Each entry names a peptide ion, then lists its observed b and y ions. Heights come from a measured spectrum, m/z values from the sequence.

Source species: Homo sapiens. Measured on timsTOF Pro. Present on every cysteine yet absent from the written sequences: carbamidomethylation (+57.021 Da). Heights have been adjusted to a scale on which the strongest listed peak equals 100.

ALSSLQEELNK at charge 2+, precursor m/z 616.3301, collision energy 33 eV
> '272.1605' '100' [b3+]
> '503.2824' '84' [y4+]
> '632.3250' '69' [y5+]
> '729.3777' '75' [b7+]
> '760.3835' '91' [y6+]
> '873.4677' '96' [y7+]
> '960.4996' '24' [y8+]
> '1047.5317' '98' [y9+]

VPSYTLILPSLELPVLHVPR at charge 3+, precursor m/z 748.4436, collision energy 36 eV
> '272.1717' '62' [y2+]
> '409.2558' '100' [y7++]
> '447.2238' '39' [b4+]
> '465.7978' '86' [y8++]
> '508.2990' '51' [y4+]
> '548.2715' '49' [b5+]
> '621.3831' '57' [y5+]
> '678.9036' '60' [y12++]
> '720.4515' '45' [y6+]
> '774.4396' '44' [b7+]
> '817.5043' '60' [y7+]
> '887.5237' '53' [b8+]
> '930.5883' '69' [y8+]
> '986.5795' '45' [b18++]
> '1059.6310' '17' [y9+]
> '1071.6085' '34' [b10+]
> '1356.7998' '34' [y12+]

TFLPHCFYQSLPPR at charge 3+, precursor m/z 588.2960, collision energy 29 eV
> '249.1234' '99' [b2+]
> '584.2844' '31' [y9++]
> '697.3992' '98' [y6+]
> '697.8317' '83' [b11++]
> '746.3581' '92' [b12++]
> '860.4625' '100' [y7+]
> '903.4182' '30' [b7+]
> '1066.4814' '74' [b8+]

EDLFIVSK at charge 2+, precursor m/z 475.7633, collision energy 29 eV
> '234.1448' '70' [y2+]
> '245.0768' '61' [b2+]
> '333.2133' '99' [y3+]
> '358.1609' '34' [b3+]
> '446.2973' '100' [y4+]
> '505.2293' '58' [b4+]
> '593.3657' '55' [y5+]
> '618.3134' '25' [b5+]
> '706.4498' '46' [y6+]
> '821.4767' '39' [y7+]

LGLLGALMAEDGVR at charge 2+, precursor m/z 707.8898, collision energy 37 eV
> '284.1969' '54' [b3+]
> '397.2809' '21' [b4+]
> '446.2358' '20' [y4+]
> '525.3395' '32' [b6+]
> '575.2784' '33' [y5+]
> '638.4236' '25' [b7+]
> '646.3155' '29' [y6+]
> '777.3560' '70' [y7+]
> '890.4400' '67' [y8+]
> '961.4772' '56' [y9+]
> '969.5438' '16' [b10+]
> '1018.4986' '100' [y10+]
> '1131.5826' '36' [y11+]

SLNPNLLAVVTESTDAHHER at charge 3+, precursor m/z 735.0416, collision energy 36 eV
> '304.1616' '29' [y2+]
> '315.1663' '29' [b3+]
> '441.2205' '28' [y3+]
> '476.7152' '47' [y8++]
> '526.2620' '26' [b5+]
> '578.2794' '19' [y4+]
> '591.7603' '30' [y10++]
> '641.2946' '50' [y11++]
> '649.3165' '22' [y5+]
> '690.8287' '32' [y12++]
> '726.3473' '22' [y13++]
> '752.4301' '28' [b7+]
> '764.3434' '12' [y6+]
> '782.8893' '33' [y14++]
> '839.4314' '40' [y15++]
> '865.3911' '18' [y7+]
> '944.9792' '100' [y17++]
> '952.4232' '30' [y8+]
> '1002.0007' '19' [y18++]
> '1182.5134' '13' [y10+]
> '1281.5818' '20' [y11+]
> '1380.6503' '14' [y12+]